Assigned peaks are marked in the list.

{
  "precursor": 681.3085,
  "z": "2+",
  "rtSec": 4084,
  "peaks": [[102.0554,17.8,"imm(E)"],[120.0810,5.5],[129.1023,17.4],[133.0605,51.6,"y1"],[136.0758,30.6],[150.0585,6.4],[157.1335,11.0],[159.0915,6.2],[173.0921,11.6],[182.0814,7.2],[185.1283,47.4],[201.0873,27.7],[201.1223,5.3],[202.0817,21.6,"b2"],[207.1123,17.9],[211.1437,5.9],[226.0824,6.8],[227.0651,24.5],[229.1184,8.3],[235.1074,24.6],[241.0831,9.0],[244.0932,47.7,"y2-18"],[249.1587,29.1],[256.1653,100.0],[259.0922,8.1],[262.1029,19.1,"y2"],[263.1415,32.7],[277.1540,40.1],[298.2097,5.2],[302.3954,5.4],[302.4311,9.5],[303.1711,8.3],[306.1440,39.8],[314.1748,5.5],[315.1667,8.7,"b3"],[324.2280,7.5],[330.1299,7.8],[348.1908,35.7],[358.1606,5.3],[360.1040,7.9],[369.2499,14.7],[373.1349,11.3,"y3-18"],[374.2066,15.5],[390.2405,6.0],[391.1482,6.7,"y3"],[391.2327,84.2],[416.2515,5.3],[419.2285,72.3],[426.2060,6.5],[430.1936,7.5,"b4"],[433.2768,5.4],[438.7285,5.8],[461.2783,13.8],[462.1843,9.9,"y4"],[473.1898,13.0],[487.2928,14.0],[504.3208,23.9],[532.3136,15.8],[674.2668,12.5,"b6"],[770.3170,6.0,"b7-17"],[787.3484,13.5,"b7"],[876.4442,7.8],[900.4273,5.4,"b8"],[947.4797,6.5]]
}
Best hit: SNLDEDIIAEEN
Conf.: 0.99
Molecular formula: C55H88N14O26; Monoisotopic mass: 1360.5994 Da; Precursor mass error: +2.2 ppm; Cleavages seen: 9 of 11; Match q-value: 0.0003; Source protein: Complement C3 (C3, P01024); Residues: 749-760; Measured neutral mass: 1360.602 Da; Specificity: one end was not made by the enzyme; Order taken from the database: S1-N2, E5-D6

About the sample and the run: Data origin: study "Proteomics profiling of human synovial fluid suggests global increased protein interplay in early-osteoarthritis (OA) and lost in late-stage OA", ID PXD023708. The specimen is from Homo sapiens. Protease used: trypsin. Recorded with HCD fragmentation (instrument: Q Exactive HF-X).